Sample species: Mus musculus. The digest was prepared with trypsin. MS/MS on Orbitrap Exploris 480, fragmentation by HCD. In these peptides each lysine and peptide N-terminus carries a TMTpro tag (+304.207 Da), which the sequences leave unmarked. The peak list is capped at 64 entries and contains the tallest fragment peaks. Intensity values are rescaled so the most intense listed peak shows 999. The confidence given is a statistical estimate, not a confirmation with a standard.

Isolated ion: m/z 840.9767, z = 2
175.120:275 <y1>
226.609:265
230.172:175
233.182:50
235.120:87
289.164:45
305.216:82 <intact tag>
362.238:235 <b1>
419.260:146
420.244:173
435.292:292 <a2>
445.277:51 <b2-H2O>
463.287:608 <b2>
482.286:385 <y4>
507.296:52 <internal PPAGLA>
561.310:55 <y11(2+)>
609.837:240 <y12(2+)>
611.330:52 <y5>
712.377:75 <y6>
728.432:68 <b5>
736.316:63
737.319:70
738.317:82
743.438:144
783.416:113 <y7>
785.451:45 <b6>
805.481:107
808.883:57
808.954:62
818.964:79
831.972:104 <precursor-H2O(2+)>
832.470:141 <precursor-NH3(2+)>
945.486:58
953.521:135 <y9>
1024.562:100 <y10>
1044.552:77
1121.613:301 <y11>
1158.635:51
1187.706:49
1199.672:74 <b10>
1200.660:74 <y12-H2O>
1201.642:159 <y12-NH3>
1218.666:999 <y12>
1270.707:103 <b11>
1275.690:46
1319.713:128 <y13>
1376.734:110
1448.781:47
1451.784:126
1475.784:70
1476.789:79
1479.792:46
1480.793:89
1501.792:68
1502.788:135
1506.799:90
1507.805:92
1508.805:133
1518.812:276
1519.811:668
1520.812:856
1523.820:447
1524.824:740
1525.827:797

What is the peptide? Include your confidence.
1. GTPPAGLATEAHVR (firm)